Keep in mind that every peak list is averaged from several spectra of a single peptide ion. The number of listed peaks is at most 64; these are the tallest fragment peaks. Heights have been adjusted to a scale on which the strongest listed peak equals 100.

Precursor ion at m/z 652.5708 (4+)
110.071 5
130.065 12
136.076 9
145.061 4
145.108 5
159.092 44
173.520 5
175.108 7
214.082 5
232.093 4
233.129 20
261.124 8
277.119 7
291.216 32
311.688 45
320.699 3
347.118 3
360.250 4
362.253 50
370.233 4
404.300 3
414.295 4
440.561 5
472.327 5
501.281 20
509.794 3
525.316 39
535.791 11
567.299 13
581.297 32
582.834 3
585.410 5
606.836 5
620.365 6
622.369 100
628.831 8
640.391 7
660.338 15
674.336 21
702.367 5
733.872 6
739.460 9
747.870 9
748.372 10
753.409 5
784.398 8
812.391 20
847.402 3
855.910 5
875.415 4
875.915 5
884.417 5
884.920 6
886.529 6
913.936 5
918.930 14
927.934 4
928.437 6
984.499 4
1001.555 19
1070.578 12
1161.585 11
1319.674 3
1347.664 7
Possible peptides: {"(+144.10)-RIPEVFDC(+57.02)WFESGSMPYAK(+144.10)": 0.99}
Calculated monoisotopic mass: 2606.2541 Da | Matched intensity: 80% | Cleavages seen: 16 of 18
Fragment matches:
622.369  y4
362.253  y2
311.688  y4 2+
159.092  W immonium
525.316  y3
581.297  b8 2+
291.216  y1
674.336  b9 2+
501.281  b7 2+
233.129  int. PY-CO
812.391  b11 2+
1001.555  b7
918.930  b14-H2O 2+
1161.585  b8
748.372  b10 2+ isotope
136.076  Y immonium
747.870  b10 2+
739.460  b5
261.124  int. PY
640.391  b4
277.119  int. FE
1347.664  b9
886.529  b6
884.920  b13 2+ isotope
928.437  b14 2+ isotope
753.409  y5
855.910  b12 2+
875.915  b13-H2O 2+ isotope
214.082  int. SGS-H2O
145.108  whole tag
884.417  b13 2+
232.093  int. SGS
984.499  y8
875.415  b13-H2O 2+
145.061  int. SG
370.233  b5 2+
927.934  b14 2+
414.295  b2
320.699  b4 2+
1319.674  a9
847.402  b12-NH3 2+
347.118  int. C(+57.02)W

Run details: Sample: Plasmodium falciparum. The peptide ions were fragmented by HCD.